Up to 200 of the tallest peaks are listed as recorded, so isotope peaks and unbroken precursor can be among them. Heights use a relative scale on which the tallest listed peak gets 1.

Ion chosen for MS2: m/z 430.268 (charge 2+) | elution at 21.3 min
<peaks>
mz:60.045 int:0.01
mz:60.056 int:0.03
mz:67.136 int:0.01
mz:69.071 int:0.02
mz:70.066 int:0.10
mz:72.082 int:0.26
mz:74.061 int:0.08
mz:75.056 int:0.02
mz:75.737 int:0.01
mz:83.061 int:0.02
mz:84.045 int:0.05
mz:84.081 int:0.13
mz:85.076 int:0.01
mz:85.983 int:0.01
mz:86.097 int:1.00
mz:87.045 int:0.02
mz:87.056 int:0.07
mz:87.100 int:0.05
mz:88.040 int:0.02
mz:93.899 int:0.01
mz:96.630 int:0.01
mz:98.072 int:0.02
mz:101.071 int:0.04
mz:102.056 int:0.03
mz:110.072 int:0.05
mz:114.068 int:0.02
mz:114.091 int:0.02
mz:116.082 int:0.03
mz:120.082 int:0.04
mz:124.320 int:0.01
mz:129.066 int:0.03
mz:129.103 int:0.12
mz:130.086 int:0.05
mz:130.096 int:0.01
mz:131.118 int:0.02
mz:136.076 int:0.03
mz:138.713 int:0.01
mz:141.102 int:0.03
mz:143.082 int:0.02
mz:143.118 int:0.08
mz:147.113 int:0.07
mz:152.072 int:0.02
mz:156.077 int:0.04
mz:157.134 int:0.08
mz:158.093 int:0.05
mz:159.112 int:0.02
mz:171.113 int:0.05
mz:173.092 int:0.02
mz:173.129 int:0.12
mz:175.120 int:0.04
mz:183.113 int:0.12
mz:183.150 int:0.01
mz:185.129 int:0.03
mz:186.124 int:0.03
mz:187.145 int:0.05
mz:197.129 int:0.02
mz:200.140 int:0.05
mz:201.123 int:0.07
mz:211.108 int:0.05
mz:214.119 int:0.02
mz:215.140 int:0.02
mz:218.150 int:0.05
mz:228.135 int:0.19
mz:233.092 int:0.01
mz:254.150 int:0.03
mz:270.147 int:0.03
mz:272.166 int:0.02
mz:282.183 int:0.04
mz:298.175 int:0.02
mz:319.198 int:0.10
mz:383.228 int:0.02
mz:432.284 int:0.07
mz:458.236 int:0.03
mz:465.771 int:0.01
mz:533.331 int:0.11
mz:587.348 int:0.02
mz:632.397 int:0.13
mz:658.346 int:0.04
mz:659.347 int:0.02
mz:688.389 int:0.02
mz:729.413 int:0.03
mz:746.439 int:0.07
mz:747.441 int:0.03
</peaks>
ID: LNVTLTAK, firm
Elemental formula: C38H70N10O12 | Bonds covered: 7 of 7 | Measured neutral mass: 858.521 Da | Residues the ladder does not order: none
Fragment annotation: imm. V 72.082, imm. T 74.061, imm. K-NH3 84.081, imm. L/I 86.097, imm. N 87.056, imm. L/I isotope 87.100, y1-H2O 129.103, y1-NH3 130.086, y1 147.113, internal TA 173.092, internal NV-CO 186.124, internal TL-CO 187.145, internal TL-H2O 197.129, a2 200.140, y2-NH3 201.123, b2-NH3 211.108, internal NV 214.119, internal TL 215.140, y2 218.150, b2 228.135, y3 319.198, y4 432.284, y5 533.331, y6 632.397, y7-NH3 729.413, y7 746.439, y7 isotope 747.441

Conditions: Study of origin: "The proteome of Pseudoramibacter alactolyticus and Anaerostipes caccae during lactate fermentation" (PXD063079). Species in the dataset: Anaerostipes caccae and Pseudoramibacter alactolyticus. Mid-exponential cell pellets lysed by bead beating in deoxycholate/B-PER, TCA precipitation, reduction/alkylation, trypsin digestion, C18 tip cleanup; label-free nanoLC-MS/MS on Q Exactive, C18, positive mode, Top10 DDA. The sample: material: cells; time: mid-exponential phase. Cleavage enzyme: trypsin. Spectra from Q Exactive, fragmentation method HCD.